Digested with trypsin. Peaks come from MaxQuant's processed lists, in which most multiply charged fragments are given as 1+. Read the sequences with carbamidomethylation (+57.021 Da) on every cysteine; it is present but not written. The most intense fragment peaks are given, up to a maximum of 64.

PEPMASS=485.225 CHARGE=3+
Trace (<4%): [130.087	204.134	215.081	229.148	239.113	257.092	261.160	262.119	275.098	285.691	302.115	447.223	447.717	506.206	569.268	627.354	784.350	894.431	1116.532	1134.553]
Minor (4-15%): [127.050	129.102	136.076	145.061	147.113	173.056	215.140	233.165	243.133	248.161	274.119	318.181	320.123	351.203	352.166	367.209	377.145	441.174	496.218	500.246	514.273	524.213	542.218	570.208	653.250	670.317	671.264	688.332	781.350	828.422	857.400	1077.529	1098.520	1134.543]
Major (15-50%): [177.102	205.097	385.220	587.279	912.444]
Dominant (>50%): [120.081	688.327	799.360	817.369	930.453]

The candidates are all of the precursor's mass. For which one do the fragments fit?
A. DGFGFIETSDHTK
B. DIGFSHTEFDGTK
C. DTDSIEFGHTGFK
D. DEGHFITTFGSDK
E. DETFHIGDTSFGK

Best fit: A

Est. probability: 99%
Peak assignments:
120.081 imm(F)
129.102 y1-H2O
130.087 y1-NH3
145.061 a2
147.113 y1
173.056 b2
177.102 int GF-CO
205.097 int GF
215.140 int IE-CO
233.165 int FI-CO
239.113 int HT
243.133 int IE
248.161 y2
261.160 int FI
262.119 int GFG
302.115 b3-H2O
318.181 int GFI
320.123 b3
352.166 int FGF
367.209 y3-H2O
377.145 b4
385.220 y3
441.174 int TSDH
447.223 int GFIE
496.218 a5
500.246 y4
506.206 b5-H2O
524.213 b5
569.268 y5-H2O
587.279 y5
670.317 y6-H2O
688.327 y6
799.360 y7-H2O
817.369 y7
912.444 y8-H2O
930.453 y8
1077.529 y9
1116.532 y10-H2O
1134.543 y10